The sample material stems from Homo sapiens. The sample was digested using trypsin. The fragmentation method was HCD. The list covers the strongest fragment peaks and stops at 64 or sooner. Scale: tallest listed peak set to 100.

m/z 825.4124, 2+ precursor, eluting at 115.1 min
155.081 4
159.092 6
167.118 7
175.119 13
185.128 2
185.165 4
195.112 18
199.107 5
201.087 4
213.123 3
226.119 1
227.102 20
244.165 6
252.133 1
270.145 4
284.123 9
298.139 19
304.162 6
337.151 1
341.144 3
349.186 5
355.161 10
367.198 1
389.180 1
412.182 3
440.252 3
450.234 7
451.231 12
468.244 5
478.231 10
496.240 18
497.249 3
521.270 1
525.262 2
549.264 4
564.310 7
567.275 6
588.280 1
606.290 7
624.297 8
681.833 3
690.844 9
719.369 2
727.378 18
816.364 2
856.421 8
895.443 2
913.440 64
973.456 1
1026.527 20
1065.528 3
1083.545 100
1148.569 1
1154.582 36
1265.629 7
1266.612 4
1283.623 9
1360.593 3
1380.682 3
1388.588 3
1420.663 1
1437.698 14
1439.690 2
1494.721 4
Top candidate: (ac)-LGGPEAGLGEYLFER, probability 0.99
Modifications: acetylation on the N-terminus | Share of listed intensity explained: 88% | Bond coverage: 14 of 14 | Species: Homo sapiens | Observed mass: 1648.810 Da
Assignments:
155.081 4 int(GP)
159.092 6 unknown
167.118 7 unknown
175.119 13 y1
185.128 2 a2
185.165 4 unknown
195.112 18 b2-H2O
199.107 5 int(PE-CO)
201.087 4 int(EA)
213.123 3 b2
226.119 1 unknown
227.102 20 int(PE)
244.165 6 unknown
252.133 1 b3-H2O
270.145 4 b3
284.123 9 int(GPE)
298.139 19 int(PEA)
304.162 6 y2
337.151 1 unknown
341.144 3 int(GGPE)
349.186 5 b4-H2O
355.161 10 int(GPEA)
367.198 1 b4
389.180 1 unknown
412.182 3 unknown
440.252 3 unknown
450.234 7 unknown
451.231 12 y3
468.244 5 a5
478.231 10 b5-H2O
496.240 18 b5
497.249 3 unknown
521.270 1 unknown
525.262 2 unknown
549.264 4 b6-H2O
564.310 7 y4
567.275 6 b6
588.280 1 unknown
606.290 7 b7-H2O
624.297 8 b7
681.833 3 y12-H2O++
690.844 9 y12++
719.369 2 b8-H2O
727.378 18 y5
816.364 2 unknown
856.421 8 y6
895.443 2 unknown
913.440 64 y7
973.456 1 unknown
1026.527 20 y8
1065.528 3 y9-H2O
1083.545 100 y9
1148.569 1 unknown
1154.582 36 y10
1265.629 7 unknown
1266.612 4 y11-NH3
1283.623 9 y11
1360.593 3 unknown
1380.682 3 y12
1388.588 3 unknown
1420.663 1 y13-NH3
1437.698 14 y13
1439.690 2 unknown
1494.721 4 y14